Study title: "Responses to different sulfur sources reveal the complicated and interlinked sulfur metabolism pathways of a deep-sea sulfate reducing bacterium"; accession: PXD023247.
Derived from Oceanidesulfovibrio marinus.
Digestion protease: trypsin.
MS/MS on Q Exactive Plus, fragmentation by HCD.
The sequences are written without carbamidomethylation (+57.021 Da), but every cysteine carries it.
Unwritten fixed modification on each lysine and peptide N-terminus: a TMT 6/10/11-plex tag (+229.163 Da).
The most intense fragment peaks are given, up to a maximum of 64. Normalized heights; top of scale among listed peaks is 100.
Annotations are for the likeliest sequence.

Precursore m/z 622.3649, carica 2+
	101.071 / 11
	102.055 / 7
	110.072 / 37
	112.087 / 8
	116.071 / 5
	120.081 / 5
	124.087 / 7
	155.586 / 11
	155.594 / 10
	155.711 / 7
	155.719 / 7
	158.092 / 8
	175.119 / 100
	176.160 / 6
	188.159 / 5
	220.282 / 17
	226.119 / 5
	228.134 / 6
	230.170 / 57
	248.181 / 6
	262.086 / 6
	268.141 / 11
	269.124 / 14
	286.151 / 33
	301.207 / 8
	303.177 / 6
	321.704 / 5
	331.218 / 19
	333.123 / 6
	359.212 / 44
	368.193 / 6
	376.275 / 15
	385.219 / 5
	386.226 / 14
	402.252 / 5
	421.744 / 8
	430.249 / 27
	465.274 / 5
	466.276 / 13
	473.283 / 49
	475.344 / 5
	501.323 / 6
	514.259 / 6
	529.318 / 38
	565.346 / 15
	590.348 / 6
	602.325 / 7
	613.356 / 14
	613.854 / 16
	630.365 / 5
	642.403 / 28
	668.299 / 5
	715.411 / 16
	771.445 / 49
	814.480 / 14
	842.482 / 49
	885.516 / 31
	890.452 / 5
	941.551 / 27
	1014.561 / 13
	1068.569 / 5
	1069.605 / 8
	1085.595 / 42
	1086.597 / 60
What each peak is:
y1 175.119
y2 303.177
y4 473.283
y5 602.325
y6 715.411
y7 814.480
y8 885.516
b1 359.212
b2 430.249
b3 529.318
b4 642.403
b5 771.445
b6 842.482
b7 941.551
b8 1069.605
y1-NH3 158.092
y2-NH3 286.151
y3-NH3 385.219
a1 331.218
a3 501.323
precursor-H2O²⁺ 613.356
precursor-NH3²⁺ 613.854
internal VQ 228.134
immonium Q 101.071
immonium E 102.055
immonium R-NH3 112.087
tag ion 230.170
Call: EAVLEAVQR (confidence 0.99)
PTMs: only the fixed ones; Molecular formula: C51[13C]4H95N14[15N]O17; Backbone bonds with an ion: 8 of 8; Order taken from the database: none